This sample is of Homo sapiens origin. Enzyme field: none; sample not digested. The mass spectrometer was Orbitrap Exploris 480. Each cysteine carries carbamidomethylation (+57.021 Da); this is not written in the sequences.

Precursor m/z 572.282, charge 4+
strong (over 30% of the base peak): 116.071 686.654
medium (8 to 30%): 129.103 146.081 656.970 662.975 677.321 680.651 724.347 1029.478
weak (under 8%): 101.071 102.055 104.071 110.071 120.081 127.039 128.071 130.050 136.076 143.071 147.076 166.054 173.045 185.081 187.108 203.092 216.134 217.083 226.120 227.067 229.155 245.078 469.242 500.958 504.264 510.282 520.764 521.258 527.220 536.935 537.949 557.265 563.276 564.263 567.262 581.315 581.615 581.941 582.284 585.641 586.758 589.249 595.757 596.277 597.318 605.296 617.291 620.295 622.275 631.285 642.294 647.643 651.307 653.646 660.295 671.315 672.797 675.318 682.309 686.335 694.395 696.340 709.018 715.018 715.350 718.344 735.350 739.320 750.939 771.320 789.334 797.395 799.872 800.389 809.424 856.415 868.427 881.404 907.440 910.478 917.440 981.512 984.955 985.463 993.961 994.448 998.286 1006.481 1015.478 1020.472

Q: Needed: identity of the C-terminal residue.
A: Proline, i.e. P.

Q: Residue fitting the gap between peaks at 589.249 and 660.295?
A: The match is alanine (A): gap 71.046, residue mass 71.037.

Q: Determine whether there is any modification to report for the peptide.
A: Nope.

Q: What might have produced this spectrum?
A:
1. EDSKEAEKSGEATDGARPQALP - 99%

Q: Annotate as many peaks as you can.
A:
m/z 116.071: y1
m/z 229.155: y2
m/z 245.078: b2
m/z 589.249: b5
m/z 660.295: b6
m/z 789.334: b7
m/z 631.285: b12^2
m/z 739.320: b14^2
m/z 881.404: b17^2
m/z 620.295: b18^3
m/z 993.961: b19^2
m/z 662.975: b19^3
m/z 1029.478: b20^2
m/z 686.654: b20^3
m/z 724.347: b21^3
m/z 504.264: y10-H2O^2
m/z 227.067: b2-H2O
m/z 771.320: b7-H2O
m/z 586.758: b11-H2O^2
m/z 622.275: b12-H2O^2
m/z 672.797: b13-H2O^2
m/z 984.955: b19-H2O^2
m/z 1020.472: b20-H2O^2
m/z 102.055: a1
m/z 217.083: a2
m/z 216.134: internal SK
m/z 226.120: internal PQ
m/z 101.071: immonium Q
m/z 985.463: b19-H2O^2 isotope

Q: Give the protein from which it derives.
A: Chromogranin-A (CHGA, P10645), residues 134 to 155.

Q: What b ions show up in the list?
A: b2, b5, b6, b7, b12, b14, b17, b18, b19, b20 and b21.

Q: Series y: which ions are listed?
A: y1 and y2.

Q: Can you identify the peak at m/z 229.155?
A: The m/z 229.155 peak is y2, meaning the last 2 residues (LP), charge 1+.